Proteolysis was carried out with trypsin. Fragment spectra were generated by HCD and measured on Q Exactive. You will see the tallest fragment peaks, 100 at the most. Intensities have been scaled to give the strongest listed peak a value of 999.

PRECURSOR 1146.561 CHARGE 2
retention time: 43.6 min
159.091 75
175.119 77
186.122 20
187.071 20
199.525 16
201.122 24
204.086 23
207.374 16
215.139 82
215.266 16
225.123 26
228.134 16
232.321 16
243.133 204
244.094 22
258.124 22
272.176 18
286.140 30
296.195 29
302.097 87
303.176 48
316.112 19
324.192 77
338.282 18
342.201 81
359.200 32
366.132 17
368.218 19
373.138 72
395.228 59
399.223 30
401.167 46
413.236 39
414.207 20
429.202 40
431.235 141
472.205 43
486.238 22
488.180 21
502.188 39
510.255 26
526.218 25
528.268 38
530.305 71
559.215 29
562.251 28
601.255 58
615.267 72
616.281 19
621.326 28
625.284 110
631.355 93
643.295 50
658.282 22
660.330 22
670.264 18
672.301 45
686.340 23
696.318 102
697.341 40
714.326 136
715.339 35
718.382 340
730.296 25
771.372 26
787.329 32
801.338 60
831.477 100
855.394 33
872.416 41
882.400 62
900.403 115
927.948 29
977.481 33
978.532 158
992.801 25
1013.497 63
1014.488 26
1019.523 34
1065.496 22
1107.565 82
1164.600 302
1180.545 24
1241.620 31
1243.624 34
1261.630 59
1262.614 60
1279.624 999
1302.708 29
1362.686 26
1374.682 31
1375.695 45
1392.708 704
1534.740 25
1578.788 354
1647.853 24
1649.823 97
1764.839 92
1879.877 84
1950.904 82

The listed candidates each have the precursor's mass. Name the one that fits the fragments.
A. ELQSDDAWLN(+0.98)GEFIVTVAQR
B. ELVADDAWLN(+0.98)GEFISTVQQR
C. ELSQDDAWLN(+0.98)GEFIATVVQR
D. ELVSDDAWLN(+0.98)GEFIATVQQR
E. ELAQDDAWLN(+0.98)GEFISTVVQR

B
Compare the matched b and y ions: 3 for A, 25 for B, 3 for C, 8 for D and 3 for E.

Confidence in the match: 99%
Explained peaks:
1279.624,y11
1392.708,y12
1578.788,y13
718.382,y6
1164.600,y10
243.133,b2
978.532,y8
431.235,y3
714.326,b7
900.403,b8
625.284,b6-H2O
696.318,b7-H2O
831.477,y7
1649.823,y14
631.355,y5
1764.839,y15
302.097,internal ADD
1879.877,y16
215.139,a2
1107.565,y9
1950.904,y17
342.201,b3
324.192,b3-H2O
175.119,y1
159.091,imm. W
530.305,y4
1013.497,b9
882.400,b8-H2O
1262.614,y11-NH3
1261.630,y11-H2O
395.228,b4-H2O
643.295,b6
303.176,y2
401.167,internal VADD
1375.695,y12-NH3
872.416,a8
413.236,b4
528.268,b5
1374.682,y12-H2O
286.140,internal VAD
399.223,internal LVAD
225.123,b2-H2O
510.255,b5-H2O
201.122,internal IS
258.124,internal AW
187.071,internal AD
414.207,y3-NH3
228.134,internal VQ